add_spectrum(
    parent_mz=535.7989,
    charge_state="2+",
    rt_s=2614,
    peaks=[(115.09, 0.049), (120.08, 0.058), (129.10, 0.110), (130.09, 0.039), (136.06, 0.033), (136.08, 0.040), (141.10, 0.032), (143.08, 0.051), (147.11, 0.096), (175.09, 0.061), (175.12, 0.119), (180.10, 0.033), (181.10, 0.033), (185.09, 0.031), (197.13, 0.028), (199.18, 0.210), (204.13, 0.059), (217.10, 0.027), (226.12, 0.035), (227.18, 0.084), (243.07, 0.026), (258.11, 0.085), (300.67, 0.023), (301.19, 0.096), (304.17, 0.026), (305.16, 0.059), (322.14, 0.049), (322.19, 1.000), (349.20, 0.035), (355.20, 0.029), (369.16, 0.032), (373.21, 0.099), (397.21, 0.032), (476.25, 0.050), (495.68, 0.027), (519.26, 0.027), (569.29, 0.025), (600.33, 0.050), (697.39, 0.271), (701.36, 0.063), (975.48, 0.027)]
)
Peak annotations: 147.11 [y1 +K], 204.13 [y2 +G], 301.19 [y3 +P], 600.33 [y6 +PTT], 300.67 [y6^2+], 697.39 [y7 +P], 349.20 [y7^2+], 227.18 [b2 +LI], 129.10 [y1-18], 130.09 [y1-17], 199.18 [a2], 397.21 [int(PPTT)]
Interpretation: LIM(ox)PPTTPGK
Confidence in the match: near certain
Mods: oxidation on M3; Theoretical neutral mass: 1069.5842 Da; Intensity explained: 33%; Backbone bonds with an ion: 6 of 9; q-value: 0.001; From protein: Membrane-bound lytic murein transglycosylase B (mltB, Q1LQF8); Species: Cupriavidus metallidurans; Neutral mass: 1069.583 Da

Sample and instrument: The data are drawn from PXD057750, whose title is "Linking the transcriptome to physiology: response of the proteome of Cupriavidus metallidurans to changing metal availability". Organism(s): Cupriavidus metallidurans CH34. The sample: medium: Tris-buffered mineral salt medium with sodium gluconate. The digestion used trypsin. Peptides were fragmented with HCD and the spectra were recorded on Orbitrap Exploris 480.